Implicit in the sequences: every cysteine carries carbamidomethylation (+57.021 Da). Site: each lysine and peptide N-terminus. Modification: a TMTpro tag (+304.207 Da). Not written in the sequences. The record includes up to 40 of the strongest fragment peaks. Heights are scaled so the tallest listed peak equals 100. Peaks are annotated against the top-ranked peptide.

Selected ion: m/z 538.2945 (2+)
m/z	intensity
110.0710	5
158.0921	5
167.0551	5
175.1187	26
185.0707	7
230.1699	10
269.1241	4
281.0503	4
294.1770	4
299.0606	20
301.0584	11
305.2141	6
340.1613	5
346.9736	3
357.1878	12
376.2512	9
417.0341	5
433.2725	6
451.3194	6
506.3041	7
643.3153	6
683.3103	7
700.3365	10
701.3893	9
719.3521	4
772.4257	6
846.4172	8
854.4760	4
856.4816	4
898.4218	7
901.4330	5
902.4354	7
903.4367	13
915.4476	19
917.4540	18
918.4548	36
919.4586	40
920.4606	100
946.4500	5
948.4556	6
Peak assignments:
| m/z | ion |
|---|---|
| 158.0921 | y1-NH3 |
| 175.1187 | y1 |
| 269.1241 | internal GPGG |
| 305.2141 | whole tag |
| 340.1613 | internal PGGGA |
| 357.1878 | y3-H2O |
| 376.2512 | b1 |
| 433.2725 | b2 |
| 643.3153 | y7 |
| 683.3103 | y8-NH3 |
| 700.3365 | y8 |
| 701.3893 | b6 |
| 772.4257 | b7 |
Interpretation: AGPGGGAER
Conf.: 99%
Alternative assignments: none in contention
Mods: only the fixed ones
Formula: C38[13C]7H75N13[15N]2O15
Calculated mass: 1074.5743 Da
Mass error: +0.2 ppm
Matched intensity: 23%
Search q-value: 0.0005
Source protein: Steroid hormone receptor ERR1 (Esrra, O08580)
Protein positions: 366-374
Taxon: Mus musculus

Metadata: Taxonomy: Mus musculus. Sample details: material: chondrocytes; extract: total protein (unenriched); fraction: 03. The digest was prepared with trypsin. Note that the instrument was Orbitrap Fusion Lumos.